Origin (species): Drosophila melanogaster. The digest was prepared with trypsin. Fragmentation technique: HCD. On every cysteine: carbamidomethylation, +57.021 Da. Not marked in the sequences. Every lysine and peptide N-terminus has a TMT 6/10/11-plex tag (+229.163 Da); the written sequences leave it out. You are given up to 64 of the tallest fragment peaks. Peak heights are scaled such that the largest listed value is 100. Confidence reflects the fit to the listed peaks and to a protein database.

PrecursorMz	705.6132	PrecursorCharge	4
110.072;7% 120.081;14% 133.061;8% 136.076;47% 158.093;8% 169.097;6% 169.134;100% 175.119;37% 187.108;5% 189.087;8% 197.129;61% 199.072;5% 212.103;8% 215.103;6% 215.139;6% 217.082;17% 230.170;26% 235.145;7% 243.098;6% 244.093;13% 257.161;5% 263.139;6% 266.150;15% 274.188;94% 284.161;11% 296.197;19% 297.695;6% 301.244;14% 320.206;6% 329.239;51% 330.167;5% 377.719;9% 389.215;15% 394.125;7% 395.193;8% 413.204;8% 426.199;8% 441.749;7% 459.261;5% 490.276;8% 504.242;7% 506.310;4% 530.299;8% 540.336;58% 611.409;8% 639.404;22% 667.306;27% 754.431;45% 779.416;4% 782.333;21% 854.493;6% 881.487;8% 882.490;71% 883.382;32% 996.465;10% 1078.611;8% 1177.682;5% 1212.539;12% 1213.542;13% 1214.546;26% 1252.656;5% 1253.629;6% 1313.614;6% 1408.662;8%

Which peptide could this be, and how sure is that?
VPNVDQPVVYAPVSELTDYDDVR [firm, 99%]

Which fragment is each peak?
imm(Y) 136.076 | y1-NH3 158.093 | AP internal 169.097 | PV-CO internal 169.134 | y1 175.119 | VS internal 187.108 | SE-CO internal 189.087 | PV internal 197.129 | SE-H2O internal 199.072 | PN internal 212.103 | VD internal 215.103 | LT internal 215.139 | SE internal 217.082 | whole tag 230.170 | VY-CO internal 235.145 | DQ internal 244.093 | y2-NH3 257.161 | VY internal 263.139 | PVS-H2O internal 266.150 | y2 274.188 | PVS internal 284.161 | PVV internal 296.197 | a1 301.244 | b1 329.239 | SEL internal 330.167 | y3 389.215 | DYD internal 394.125 | PVSE internal 413.204 | PNVD internal 426.199 | PVVY internal 459.261 | y4 504.242 | PVVYA internal 530.299 | b3 540.336 | a4 611.409 | b4 639.404 | y5 667.306 | b5 754.431 | y6 782.333 | a6 854.493 | b6 882.490 | y7 883.382 | y8 996.465 | b8 1078.611 | b9 1177.682 | y10 1212.539 | y10 isotope 1213.542 | y12 1408.662

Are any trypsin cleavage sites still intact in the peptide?
None present.

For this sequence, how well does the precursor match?
Computed m/z 705.6130, giving +0.3 ppm error.

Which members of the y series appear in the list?
y1, y2, y3, y4, y5, y6, y7, y8, y10 and y12.

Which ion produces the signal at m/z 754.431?
The peak at m/z 754.431 is the ion b5, which here means the first 5 residues (VPNVD), charge 1+.